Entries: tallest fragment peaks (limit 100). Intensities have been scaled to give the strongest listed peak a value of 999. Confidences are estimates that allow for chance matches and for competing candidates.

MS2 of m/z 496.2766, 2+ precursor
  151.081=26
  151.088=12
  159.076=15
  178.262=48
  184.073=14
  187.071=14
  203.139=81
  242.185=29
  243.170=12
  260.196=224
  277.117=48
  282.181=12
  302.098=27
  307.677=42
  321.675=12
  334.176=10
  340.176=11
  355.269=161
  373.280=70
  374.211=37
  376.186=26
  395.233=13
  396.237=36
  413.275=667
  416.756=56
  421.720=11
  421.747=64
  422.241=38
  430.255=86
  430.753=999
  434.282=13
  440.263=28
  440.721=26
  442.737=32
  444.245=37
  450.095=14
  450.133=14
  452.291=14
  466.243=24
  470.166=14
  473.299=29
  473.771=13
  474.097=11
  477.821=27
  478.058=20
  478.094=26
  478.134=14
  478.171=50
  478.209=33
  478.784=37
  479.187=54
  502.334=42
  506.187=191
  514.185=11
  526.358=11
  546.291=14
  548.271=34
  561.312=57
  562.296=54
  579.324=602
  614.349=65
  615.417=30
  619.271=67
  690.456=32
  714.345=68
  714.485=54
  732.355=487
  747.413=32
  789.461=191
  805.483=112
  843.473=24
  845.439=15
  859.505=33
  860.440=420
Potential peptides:
#1 GEDGFLLKI [99%]
Molecular formula: C46H74N10O14; Calculated mass: 990.5386 Da; Explained intensity: 26%; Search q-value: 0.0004
Fragment assignments: 159.076: a2, 187.071: b2, 242.185: y2-H2O, 243.170: y2-NH3, 260.196: y2, 302.098: b3, 355.269: y3-H2O, 373.280: y3, 421.720: b8-H2O++, 502.334: int FLLK, 506.187: b5, 619.271: b6, 690.456: y6, 714.345: b7-H2O, 732.355: b7, 805.483: y7

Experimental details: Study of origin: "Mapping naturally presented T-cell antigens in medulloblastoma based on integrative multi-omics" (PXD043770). Species: Homo sapiens. Conditions of this sample: material: brain tumor tissue; clinical group: medulloblastoma; extract: HLA class I immunoprecipitation (W6/32). There was no protease digestion in this experiment. Instrument: Orbitrap Fusion Lumos (fragmentation by CID).